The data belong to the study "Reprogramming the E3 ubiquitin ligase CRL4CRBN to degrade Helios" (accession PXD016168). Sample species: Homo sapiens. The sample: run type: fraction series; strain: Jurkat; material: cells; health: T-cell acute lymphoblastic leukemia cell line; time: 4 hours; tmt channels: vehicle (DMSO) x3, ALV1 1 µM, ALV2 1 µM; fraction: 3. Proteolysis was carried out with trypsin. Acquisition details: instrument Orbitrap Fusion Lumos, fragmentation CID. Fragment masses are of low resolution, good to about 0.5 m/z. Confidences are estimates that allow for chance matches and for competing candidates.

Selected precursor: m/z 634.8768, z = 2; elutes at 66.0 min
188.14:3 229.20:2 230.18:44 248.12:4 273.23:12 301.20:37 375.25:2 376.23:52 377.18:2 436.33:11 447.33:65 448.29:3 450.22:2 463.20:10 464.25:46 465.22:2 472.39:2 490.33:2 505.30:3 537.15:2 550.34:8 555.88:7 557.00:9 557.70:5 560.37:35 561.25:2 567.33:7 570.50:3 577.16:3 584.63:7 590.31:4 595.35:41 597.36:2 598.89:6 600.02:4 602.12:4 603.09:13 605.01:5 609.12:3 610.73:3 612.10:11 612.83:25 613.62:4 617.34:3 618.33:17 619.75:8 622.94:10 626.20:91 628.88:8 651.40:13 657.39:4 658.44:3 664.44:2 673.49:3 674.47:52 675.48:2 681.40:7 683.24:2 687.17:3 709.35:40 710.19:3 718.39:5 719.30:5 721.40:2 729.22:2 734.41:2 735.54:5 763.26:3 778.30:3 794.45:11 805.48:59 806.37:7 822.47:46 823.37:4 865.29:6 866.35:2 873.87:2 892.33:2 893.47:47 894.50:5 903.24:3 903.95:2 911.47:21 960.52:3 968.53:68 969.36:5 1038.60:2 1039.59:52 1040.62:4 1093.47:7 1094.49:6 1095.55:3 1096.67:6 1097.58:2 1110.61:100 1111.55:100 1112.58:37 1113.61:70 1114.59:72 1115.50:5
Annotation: y1 +K[+229.1629] at 376.23; y2 +A at 447.33; y3 +L at 560.37; y4 +N at 674.47; y5 +M at 805.48; y6 +Y at 968.53; b1 +[+229.1629]-A at 301.20; b2 +Y at 464.25; b3 +M at 595.35; b4 +N at 709.35; b5 +L at 822.47; b6 +A at 893.47; y4-NH3 at 657.39; a1 at 273.23; a2 at 436.33; a3 at 567.33; a4 at 681.40; a5 at 794.45; prec-H2O 2+ at 626.20; y1 M+1 at 377.18; y2 M+1 at 448.29; b2 M+1 at 465.22; y3 M+1 at 561.25; y4 M+1 at 675.48; b4 M+1 at 710.19; y5 M+1 at 806.37; b5 M+1 at 823.37; b6 M+1 at 894.50; y6 M+1 at 969.36
Best hit: [+229.1629]-AYMNLAK[+229.1629]
How sure: 0.99
Mods: a TMT 6/10/11-plex tag on the N-terminus and a TMT 6/10/11-plex tag on K7 | Calculated monoisotopic mass: 1267.7364 Da | Mass error: +2.1 ppm | Intensity explained: 49% | Cleavages seen: 6 of 6 | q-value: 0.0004 | Measured neutral mass: 1267.739 Da | Residues the ladder does not order: none